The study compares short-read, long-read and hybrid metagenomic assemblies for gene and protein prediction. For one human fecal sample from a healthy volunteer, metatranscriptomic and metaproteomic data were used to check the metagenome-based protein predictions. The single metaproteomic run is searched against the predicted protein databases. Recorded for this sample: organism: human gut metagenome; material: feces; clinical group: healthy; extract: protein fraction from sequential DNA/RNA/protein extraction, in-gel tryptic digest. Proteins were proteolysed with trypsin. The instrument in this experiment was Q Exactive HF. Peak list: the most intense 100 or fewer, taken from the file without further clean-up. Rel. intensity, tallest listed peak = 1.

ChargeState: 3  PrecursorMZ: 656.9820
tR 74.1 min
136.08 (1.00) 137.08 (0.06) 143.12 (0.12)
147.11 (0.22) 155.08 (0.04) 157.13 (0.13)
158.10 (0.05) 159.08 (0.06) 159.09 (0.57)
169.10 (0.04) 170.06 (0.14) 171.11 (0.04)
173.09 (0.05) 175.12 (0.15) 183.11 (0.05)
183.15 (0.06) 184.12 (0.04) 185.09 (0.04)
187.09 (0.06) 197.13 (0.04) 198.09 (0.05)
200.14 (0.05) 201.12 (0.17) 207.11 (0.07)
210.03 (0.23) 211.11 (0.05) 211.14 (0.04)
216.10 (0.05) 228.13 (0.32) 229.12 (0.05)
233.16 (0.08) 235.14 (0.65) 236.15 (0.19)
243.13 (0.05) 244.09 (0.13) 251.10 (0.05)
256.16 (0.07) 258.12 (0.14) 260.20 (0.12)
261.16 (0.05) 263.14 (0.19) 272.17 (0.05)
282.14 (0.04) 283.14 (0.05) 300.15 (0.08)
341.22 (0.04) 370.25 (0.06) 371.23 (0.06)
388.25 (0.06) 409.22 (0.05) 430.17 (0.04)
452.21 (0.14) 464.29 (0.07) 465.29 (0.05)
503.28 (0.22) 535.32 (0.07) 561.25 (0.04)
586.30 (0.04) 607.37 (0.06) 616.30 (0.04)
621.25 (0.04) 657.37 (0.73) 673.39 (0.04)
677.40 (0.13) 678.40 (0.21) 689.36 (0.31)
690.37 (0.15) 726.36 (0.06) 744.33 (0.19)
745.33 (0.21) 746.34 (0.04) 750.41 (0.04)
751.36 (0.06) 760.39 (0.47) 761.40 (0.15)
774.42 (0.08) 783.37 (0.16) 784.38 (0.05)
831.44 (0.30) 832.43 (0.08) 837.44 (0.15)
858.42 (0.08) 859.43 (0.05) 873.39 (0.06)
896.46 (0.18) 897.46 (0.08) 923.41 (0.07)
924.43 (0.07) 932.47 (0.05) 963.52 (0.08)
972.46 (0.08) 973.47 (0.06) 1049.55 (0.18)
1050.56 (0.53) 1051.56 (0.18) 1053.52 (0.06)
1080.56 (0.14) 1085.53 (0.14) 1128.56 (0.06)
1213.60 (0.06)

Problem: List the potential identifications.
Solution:
  WAGHWLGDNTAAWDQLK	firm

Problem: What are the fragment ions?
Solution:
y(1)	147.11
imm W	159.09
y(4)-H2O^2	243.13
b(2)	258.12
y(2)	260.20
y(3)-H2O	370.25
y(3)-NH3	371.23
y(3)	388.25
WDQ internal	430.17
b(4)	452.21
y(4)	503.28
b(10)-NH3^2	561.25
y(5)	689.36
b(6)	751.36
y(6)	760.39
y(6) M+1	761.40
y(7)	831.44
b(8)	923.41
y(8)	932.47

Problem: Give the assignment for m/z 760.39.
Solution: m/z 760.39 is assigned as y(6), that is, the last 6 residues (AWDQLK), charge 1+.

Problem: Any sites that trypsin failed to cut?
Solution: No, none.

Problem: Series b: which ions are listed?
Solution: b2, b4, b6 and b8.

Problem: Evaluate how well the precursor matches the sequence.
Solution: The computed m/z is 656.9832; the error is therefore -1.9 ppm.